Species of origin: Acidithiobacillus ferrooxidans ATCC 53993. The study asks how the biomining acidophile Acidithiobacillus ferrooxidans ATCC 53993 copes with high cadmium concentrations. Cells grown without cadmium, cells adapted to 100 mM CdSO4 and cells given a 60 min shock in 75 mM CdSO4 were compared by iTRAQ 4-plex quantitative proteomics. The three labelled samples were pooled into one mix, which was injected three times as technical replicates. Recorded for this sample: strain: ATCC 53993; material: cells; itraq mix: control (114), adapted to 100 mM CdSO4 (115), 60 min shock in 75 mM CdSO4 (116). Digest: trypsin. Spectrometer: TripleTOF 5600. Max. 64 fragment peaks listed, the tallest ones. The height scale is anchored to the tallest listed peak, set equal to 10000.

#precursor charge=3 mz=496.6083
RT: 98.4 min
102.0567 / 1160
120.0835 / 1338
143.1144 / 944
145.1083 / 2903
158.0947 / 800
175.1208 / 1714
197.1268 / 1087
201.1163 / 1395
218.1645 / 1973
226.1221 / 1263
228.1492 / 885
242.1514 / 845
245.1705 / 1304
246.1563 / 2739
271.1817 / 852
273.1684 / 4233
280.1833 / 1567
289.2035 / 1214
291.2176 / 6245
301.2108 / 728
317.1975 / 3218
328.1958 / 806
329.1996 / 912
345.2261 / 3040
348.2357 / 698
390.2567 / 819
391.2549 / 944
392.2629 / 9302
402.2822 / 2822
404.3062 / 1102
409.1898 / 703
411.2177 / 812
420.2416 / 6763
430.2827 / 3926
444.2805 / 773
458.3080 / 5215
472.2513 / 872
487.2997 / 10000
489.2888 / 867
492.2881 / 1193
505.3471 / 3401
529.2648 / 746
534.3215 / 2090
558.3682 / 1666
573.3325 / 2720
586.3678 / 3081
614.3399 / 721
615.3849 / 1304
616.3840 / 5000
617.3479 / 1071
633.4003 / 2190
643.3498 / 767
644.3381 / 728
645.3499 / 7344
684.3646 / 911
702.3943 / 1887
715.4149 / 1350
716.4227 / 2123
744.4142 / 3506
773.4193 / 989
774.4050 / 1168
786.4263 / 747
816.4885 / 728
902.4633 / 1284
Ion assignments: 487.2997 b4; 458.3080 y4; 430.2827 b3; 744.4142 precursor 2+; 317.1975 b2; 586.3678 b5; 345.2261 y3; 145.1083 intact tag; 402.2822 a3; 246.1563 b1; 573.3325 y5; 218.1645 a1; 702.3943 y6; 175.1208 y1; 715.4149 b6; 902.4633 y8; 289.2035 a2; 102.0567 E immonium; 773.4193 y7; 684.3646 y6-H2O; 271.1817 y2-NH3; 242.1514 internal ALG; 328.1958 y3-NH3; 158.0947 y1-NH3
Peptide matches:
- [+144.1021]-TALGVEAEDLGLR | near certain
Calculated mass: 1486.8113 Da; Precursor error: -5.5 ppm; Intensity explained: 43%; Bonds covered: 11 of 12; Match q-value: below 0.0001; Protein match: Glutamate synthase large subunit (DN052_03995, A0A2W1KSB4); Residues: 103-115; Observed mass: 1486.803 Da; Order taken from the database: G11-L12